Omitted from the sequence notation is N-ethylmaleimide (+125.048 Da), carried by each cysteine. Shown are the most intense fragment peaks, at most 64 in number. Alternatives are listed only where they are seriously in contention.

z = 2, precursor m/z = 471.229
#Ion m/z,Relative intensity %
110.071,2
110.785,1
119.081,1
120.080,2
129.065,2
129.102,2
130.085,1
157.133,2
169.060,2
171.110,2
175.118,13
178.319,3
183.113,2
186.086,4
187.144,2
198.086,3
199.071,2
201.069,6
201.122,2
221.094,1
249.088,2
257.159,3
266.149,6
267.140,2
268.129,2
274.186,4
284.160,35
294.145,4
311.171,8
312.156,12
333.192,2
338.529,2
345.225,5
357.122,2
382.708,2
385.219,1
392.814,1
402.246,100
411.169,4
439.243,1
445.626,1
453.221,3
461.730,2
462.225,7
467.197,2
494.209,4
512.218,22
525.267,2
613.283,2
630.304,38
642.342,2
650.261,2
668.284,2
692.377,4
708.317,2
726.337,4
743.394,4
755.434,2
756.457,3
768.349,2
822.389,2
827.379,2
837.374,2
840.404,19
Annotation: 175.118 is y1 | 274.186 is y2 | 345.225 is y3 | 402.246 is y4 | 630.304 is y5 | 743.394 is y6 | 840.404 is y7 | 199.071 is b2 | 312.156 is b3 | 257.159 is y2-NH3 | 385.219 is y4-NH3 | 613.283 is y5-NH3 | 294.145 is b3-H2O | 650.261 is b6-H2O | 284.160 is a3 | 462.225 is prec-H2O++ | 129.065 is int. GA | 357.122 is int. CGA
Shortlist: {"TN[-17.0265]LCGAVR": "moderate"}
Precursor neutral mass: 940.443 Da

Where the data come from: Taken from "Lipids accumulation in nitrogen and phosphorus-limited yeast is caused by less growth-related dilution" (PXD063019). Species listed for the study: Yarrowia lipolytica and Rhodotorula toruloides. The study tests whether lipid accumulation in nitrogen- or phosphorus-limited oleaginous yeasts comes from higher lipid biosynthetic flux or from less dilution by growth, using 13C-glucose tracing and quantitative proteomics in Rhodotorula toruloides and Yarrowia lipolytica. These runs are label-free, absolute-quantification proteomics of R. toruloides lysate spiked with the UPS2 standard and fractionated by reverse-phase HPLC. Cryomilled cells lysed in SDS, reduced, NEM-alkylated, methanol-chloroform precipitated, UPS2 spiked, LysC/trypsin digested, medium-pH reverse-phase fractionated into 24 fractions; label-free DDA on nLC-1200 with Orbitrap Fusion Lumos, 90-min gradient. Recorded for this sample: strain: IFO0880; material: cells; method: label-free data-dependent acquisition, Orbitrap Fusion Lumos. The digesting enzyme was trypsin. Fragmentation used: HCD.